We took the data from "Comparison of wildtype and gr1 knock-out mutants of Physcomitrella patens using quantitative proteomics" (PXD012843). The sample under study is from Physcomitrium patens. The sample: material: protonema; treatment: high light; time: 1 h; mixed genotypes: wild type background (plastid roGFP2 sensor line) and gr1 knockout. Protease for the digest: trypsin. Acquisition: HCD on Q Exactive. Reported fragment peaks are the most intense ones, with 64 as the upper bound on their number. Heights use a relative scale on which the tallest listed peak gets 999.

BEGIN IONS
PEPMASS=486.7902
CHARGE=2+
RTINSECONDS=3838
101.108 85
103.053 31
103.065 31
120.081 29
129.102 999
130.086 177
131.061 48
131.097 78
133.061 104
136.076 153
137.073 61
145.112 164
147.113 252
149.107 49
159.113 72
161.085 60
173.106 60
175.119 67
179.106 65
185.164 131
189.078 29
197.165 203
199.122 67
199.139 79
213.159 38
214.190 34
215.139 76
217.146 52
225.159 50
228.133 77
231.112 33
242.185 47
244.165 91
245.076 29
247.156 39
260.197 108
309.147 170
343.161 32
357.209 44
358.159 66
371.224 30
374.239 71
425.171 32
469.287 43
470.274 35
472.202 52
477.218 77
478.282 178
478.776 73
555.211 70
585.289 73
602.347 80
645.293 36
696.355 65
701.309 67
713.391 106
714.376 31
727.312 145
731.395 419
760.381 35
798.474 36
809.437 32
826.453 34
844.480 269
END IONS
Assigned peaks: y1 +K (147.11), y2 +L (260.20), y3 +N (374.24), y4^2 +L (244.17), y5 +D (602.35), y6 +E (731.40), y7 +I (844.48), b2 +KI (242.19), b3 +E (371.22), b6 +DLN (713.39), b7 +L (826.45), y1-H2O (129.10), y1-NH3 (130.09), y3-NH3 (357.21), y6-NH3 (714.38), b2-NH3 (225.16), b6-NH3 (696.36), b7-NH3 (809.44), a1 (101.11), a2 (214.19), a7 (798.47), precursor-NH3^2 (478.28), DLN internal (343.16), IED internal (358.16), EDLN internal (472.20)
ID: KIEDLNLK (0.99)
Cleavages seen: 7 of 7
Residues whose order the peaks leave open: none